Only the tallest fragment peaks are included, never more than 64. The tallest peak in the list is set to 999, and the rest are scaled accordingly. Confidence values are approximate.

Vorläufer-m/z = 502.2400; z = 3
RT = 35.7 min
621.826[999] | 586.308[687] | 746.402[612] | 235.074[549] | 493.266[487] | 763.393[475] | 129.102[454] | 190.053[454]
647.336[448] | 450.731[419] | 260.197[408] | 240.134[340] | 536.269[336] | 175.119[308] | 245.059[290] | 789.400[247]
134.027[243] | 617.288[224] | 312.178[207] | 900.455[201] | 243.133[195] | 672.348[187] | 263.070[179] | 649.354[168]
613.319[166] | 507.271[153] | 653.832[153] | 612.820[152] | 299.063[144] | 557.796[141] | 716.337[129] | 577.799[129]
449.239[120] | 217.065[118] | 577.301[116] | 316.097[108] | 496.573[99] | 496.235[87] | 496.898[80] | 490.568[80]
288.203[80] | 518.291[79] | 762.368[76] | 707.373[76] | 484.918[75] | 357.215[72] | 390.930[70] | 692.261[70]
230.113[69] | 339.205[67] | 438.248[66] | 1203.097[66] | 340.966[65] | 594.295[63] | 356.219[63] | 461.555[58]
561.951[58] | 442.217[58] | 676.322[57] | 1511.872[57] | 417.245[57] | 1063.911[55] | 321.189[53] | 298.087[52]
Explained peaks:
ion	m/z
y1	175.119
y2	312.178
y3	449.239
y4	536.269
y5	649.354
y6	763.393
y7	900.455
y7²⁺	450.731
y8²⁺	507.271
y9²⁺	557.796
y10²⁺	586.308
y11²⁺	621.826
y12²⁺	672.348
b2	263.070
y7-NH3²⁺	442.217
y10-H2O²⁺	577.301
y10-NH3²⁺	577.799
y11-H2O²⁺	612.820
y11-NH3²⁺	613.319
b2-H2O	245.059
b3-H2O	316.097
a1	134.027
a2	235.074
p-H2O³⁺	496.235
internal TAG	230.113
p-H2O³⁺+i	496.573
Top candidate: C[Carboxymethyl]TAGTLHNLSHHR
Estimated confidence: secure
PTMs: carboxymethylation on C1
Molecular formula: C61H97N23O20S
Precursor error: -1.3 ppm
Explained intensity: 53%
Neutral mass: 1503.698 Da
Stretches of unproven order: none

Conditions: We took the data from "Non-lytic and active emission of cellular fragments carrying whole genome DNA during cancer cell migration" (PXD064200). The biological source of the sample is Mus musculus. The study characterises large non-lytic cellular fragments, termed motile vesicles (MoVes), released by migrating cancer cells, and asks whether they carry genomic DNA and distinct proteins. Vesicle proteins isolated from the conditioned medium of mouse 4T1 breast cancer cells were profiled by LC-MS/MS. Only one run is deposited here, so no comparisons are supported. Enzyme used for proteolysis: trypsin. The instrument used was Orbitrap Fusion.